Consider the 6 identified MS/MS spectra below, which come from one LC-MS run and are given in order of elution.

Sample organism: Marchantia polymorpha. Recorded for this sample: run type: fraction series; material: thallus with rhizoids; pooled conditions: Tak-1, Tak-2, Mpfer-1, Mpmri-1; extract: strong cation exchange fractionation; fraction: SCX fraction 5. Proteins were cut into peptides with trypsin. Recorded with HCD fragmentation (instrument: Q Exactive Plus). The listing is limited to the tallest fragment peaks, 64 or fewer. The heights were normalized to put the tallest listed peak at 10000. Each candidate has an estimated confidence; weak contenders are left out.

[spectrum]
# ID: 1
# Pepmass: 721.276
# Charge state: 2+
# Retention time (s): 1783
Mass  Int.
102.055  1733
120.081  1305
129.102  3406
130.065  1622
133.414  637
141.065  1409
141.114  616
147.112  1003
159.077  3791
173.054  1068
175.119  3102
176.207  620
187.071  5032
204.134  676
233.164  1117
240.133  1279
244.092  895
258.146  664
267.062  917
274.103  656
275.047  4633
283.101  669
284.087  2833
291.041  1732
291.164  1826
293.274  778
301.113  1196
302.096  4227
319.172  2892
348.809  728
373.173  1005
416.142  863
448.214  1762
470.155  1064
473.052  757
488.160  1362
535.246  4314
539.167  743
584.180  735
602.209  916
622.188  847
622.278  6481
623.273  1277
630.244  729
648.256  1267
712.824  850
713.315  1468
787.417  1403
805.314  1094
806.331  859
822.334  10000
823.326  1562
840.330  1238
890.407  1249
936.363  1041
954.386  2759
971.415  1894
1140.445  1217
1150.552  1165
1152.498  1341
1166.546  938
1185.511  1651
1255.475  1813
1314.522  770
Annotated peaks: 102.055 E immonium | 159.077 a(2) | 173.054 internal-DG | 175.119 y(1) | 187.071 b(2) | 244.092 internal-EN | 274.103 a(3) | 283.101 internal-GEN-H2O | 284.087 b(3)-H2O | 301.113 internal-GEN | 302.096 b(3) | 319.172 y(3) | 416.142 internal-DGEN | 448.214 y(4) | 470.155 b(5)-H2O | 488.160 b(5) | 535.246 y(5) | 602.209 b(6) | 622.278 y(6) | 822.334 y(7)-H2O | 823.326 y(7)-NH3 | 936.363 y(8)-H2O | 954.386 y(8) | 1140.445 y(10) | 1255.475 y(11)
Match: GEDGENW[Dioxidation]SSEGSR [probable]
Elemental formula: C55H80N18O28
Matched intensity: 57%
Backbone bonds with an ion: 9 of 12
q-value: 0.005
Observed mass: 1440.537 Da

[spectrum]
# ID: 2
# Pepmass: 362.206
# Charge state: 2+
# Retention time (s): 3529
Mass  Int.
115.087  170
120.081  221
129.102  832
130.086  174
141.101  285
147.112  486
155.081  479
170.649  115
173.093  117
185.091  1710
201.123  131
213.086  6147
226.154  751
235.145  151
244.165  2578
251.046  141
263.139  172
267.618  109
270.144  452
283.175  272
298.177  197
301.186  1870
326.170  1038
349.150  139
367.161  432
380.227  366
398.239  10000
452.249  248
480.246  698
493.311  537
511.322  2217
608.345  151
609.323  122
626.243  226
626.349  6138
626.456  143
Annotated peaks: 129.102 y(1)-H2O | 130.086 y(1)-NH3 | 147.112 y(1) | 155.081 internal-PG | 185.091 a(2) | 213.086 b(2) | 226.154 y(2)-H2O | 244.165 y(2) | 283.175 y(3)-H2O | 298.177 a(3) | 301.186 y(3) | 326.170 b(3) | 380.227 y(4)-H2O | 398.239 y(4) | 452.249 a(5) | 480.246 b(5) | 511.322 y(5) | 609.323 y(6)-NH3 | 626.349 y(6)
Match: PDIPGPK [confident]
Elemental formula: C33H54N8O10
Matched intensity: 91%
Backbone bonds with an ion: 6 of 6
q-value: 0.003
Observed mass: 722.397 Da

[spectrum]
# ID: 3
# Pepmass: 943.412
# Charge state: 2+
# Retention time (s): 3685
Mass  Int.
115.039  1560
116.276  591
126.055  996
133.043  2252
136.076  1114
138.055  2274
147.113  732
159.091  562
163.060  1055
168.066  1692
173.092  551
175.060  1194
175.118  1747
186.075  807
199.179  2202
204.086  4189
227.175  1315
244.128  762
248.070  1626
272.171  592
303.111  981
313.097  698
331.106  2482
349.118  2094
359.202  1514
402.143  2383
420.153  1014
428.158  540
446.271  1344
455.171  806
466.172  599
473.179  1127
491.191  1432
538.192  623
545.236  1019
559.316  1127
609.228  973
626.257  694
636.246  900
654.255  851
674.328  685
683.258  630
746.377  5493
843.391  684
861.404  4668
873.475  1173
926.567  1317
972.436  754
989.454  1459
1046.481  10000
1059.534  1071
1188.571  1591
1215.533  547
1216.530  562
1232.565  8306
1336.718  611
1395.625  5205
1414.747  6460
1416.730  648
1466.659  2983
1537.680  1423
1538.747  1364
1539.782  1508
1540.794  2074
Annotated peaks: 133.043 a(1) | 136.076 Y immonium | 159.091 W immonium | 173.092 internal-TA | 175.118 y(1) | 244.128 internal-TAA | 248.070 b(2) | 331.106 b(3)-H2O | 349.118 b(3) | 402.143 b(4)-H2O | 420.153 b(4) | 446.271 y(4) | 473.179 b(5)-H2O | 491.191 b(5) | 626.257 a(6) | 636.246 b(6)-H2O | 654.255 b(6) | 746.377 y(7) | 843.391 y(8)-H2O | 861.404 y(8) | 972.436 y(9)-NH3 | 989.454 y(9) | 1046.481 y(10) | 1215.533 y(11)-NH3 | 1216.530 y(11)-NH3 M+1 | 1232.565 y(11) | 1395.625 y(12) | 1466.659 y(13)
Match: C[Carbamidomethyl]STAAYWGQN[Deamidated]GNEGTLR [confident]
Elemental formula: C78H116N24O29S
Matched intensity: 57%
Backbone bonds with an ion: 11 of 16
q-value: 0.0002
Observed mass: 1884.809 Da

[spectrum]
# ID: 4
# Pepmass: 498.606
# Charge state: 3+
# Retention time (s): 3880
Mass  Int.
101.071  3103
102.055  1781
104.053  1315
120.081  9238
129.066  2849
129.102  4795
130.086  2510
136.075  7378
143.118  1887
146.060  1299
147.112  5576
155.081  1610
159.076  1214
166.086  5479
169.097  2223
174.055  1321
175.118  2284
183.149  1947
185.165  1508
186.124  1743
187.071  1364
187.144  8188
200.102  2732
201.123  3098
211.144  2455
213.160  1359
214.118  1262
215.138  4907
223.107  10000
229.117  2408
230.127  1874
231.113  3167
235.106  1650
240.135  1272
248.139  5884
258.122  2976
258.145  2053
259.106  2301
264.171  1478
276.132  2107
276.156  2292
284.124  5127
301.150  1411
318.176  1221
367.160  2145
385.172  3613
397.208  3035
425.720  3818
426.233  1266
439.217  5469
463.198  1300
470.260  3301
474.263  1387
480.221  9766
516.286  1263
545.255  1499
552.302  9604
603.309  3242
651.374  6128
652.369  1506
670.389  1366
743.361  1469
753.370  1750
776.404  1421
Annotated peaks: 101.071 Q immonium | 102.055 E immonium | 129.102 y(1)-H2O | 130.086 y(1)-NH3 | 136.075 Y immonium | 147.112 y(1) | 187.144 a(2) | 215.138 b(2) | 258.145 y(2)-H2O | 276.156 y(2) | 397.208 b(4)-NH3 | 439.217 y(3) | 552.302 y(4) | 651.374 y(5) | 743.361 b(8)
Match: TLAQSGANVVLYEK picked at isotope +1 [confident]
Elemental formula: C66H109N17O22
Matched intensity: 34%
Backbone bonds with an ion: 7 of 13
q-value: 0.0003
Observed mass: 1492.796 Da (M+1 peak)

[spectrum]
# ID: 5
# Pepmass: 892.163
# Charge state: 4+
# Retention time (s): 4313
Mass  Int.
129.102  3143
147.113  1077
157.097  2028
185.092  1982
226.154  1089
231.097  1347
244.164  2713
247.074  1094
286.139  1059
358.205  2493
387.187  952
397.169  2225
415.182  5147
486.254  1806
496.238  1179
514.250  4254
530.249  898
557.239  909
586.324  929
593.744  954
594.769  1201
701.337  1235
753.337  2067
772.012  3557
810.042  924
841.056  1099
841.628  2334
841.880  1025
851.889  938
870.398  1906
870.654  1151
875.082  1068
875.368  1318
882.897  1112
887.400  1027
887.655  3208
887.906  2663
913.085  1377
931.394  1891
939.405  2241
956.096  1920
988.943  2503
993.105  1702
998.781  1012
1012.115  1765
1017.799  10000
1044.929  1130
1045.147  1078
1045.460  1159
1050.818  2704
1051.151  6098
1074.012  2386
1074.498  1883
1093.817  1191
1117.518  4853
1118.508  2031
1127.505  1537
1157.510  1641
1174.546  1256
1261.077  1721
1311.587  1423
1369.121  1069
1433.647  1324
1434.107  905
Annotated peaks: 129.102 y(1)-H2O | 147.113 y(1) | 157.097 a(2) | 185.092 b(2) | 226.154 y(2)-H2O | 231.097 internal-TE | 244.164 y(2) | 286.139 b(3) | 358.205 y(3) | 387.187 a(4) | 397.169 b(4)-H2O | 415.182 b(4) | 486.254 a(5) | 496.238 b(5)-H2O | 514.250 b(5) | 530.249 y(9)++ | 586.324 y(5) | 594.769 y(10)++ | 701.337 y(6) | 753.337 y(13)++ | 841.056 y(23)+++ | 875.368 y(15)++ | 887.400 prec-H2O++++ | 887.655 prec-NH3++++ | 887.906 prec-NH3++++ M+1 | 913.085 y(25)+++ | 931.394 y(8) | 939.405 y(16)++ | 956.096 y(26)+++ | 988.943 y(17)++ | 998.781 y(27)+++ | 1017.799 y(28)+++ | 1050.818 y(29)+++ | 1051.151 y(29)+++ M+1 | 1074.012 b(21)++ | 1093.817 y(30)+++ | 1117.518 y(20)++ | 1127.505 y(31)+++ | 1261.077 y(23)++ | 1369.121 y(25)++ | 1433.647 y(26)++
Match: SPTEVGQEDTSSLSGIVKEDSTEEKDDDIDNPK picked at isotope +1 [confident]
Elemental formula: C145H234N38O66
Matched intensity: 74%
Backbone bonds with an ion: 22 of 32
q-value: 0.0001
Observed mass: 3564.623 Da (M+1 peak)

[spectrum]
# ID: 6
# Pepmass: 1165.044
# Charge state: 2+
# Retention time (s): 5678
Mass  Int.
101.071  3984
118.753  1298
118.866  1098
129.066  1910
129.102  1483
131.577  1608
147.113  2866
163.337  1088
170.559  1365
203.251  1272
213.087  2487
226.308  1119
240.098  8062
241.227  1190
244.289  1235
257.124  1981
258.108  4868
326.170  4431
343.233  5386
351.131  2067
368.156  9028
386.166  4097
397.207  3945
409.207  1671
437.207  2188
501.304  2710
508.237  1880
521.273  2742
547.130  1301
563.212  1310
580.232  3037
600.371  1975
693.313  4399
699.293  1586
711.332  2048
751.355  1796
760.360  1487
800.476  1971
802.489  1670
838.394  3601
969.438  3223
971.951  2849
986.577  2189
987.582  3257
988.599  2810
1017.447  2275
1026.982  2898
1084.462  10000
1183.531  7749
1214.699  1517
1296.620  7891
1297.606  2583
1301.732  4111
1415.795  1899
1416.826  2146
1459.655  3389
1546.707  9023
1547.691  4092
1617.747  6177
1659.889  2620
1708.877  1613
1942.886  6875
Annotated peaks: 101.071 Q immonium | 129.102 y(1)-H2O | 147.113 y(1) | 213.087 internal-PD | 240.098 b(2)-H2O | 257.124 internal-QQ | 258.108 b(2) | 326.170 internal-PDL | 343.233 y(3)-H2O | 368.156 b(3)-H2O | 386.166 b(3) | 397.207 internal-PDLA | 521.273 y(4) | 580.232 b(5)-H2O | 693.313 b(6)-H2O | 711.332 b(6) | 838.394 y(7) | 969.438 y(8) | 971.951 y(17)++ | 1026.982 y(18)-H2O++ | 1084.462 y(9) | 1183.531 y(10) | 1296.620 y(11) | 1546.707 y(13) | 1617.747 y(14)
Match: EQQPDLASYLVDMSTEC[Carbamidomethyl]ITK picked at isotope +1 [confident]
Elemental formula: C98H158N24O37S2
Matched intensity: 60%
Backbone bonds with an ion: 11 of 19
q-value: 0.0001
Observed mass: 2328.073 Da (M+1 peak)